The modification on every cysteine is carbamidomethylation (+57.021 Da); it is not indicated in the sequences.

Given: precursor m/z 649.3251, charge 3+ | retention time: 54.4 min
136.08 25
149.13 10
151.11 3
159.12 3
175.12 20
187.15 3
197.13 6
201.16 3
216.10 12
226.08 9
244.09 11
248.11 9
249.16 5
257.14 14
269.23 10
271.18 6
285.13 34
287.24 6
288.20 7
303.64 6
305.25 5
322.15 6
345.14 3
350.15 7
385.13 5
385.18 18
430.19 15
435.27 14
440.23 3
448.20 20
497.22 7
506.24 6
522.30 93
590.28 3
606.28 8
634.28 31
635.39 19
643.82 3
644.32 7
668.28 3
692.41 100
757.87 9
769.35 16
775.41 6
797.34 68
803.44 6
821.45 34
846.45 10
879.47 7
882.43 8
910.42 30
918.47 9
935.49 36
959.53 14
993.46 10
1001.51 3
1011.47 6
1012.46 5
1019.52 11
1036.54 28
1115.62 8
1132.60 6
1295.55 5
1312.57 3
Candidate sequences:
  HFYWYLTNEGISFLR (prob. 99%)
Error: +0.6 ppm; Explained intensity: 79%; Cleavages seen: 13 of 14; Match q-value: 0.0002; Precursor neutral mass: 1944.953 Da
Ions assigned:
136.08 25 immonium Y
149.13 10 unknown
151.11 3 unknown
159.12 3 unknown
175.12 20 y1
187.15 3 unknown
197.13 6 unknown
201.16 3 unknown
216.10 12 TN internal
226.08 9 NE-H2O internal
244.09 11 NE internal
248.11 9 unknown
249.16 5 unknown
257.14 14 a2
269.23 10 unknown
271.18 6 y2-NH3
285.13 34 b2
287.24 6 unknown
288.20 7 y2
303.64 6 unknown
305.25 5 unknown
322.15 6 YW-CO internal
345.14 3 TNE internal
350.15 7 YW internal
385.13 5 unknown
385.18 18 unknown
430.19 15 b3-H2O
435.27 14 y3
440.23 3 unknown
448.20 20 b3
497.22 7 unknown
506.24 6 b7²⁺
522.30 93 y4
590.28 3 unknown
606.28 8 a4
634.28 31 b4
635.39 19 y5
643.82 3 unknown
644.32 7 unknown
668.28 3 unknown
692.41 100 y6
757.87 9 unknown
769.35 16 a5
775.41 6 unknown
797.34 68 b5
803.44 6 y7-H2O
821.45 34 y7
846.45 10 unknown
879.47 7 unknown
882.43 8 a6
910.42 30 b6
918.47 9 y8-NH3
935.49 36 y8
959.53 14 unknown
993.46 10 b7-H2O
1001.51 3 unknown
1011.47 6 b7
1012.46 5 unknown
1019.52 11 y9-NH3
1036.54 28 y9
1115.62 8 unknown
1132.60 6 y10-NH3
1295.55 5 unknown
1312.57 3 unknown

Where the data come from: enzyme=trypsin. Acquisition instrument: Q Exactive Plus.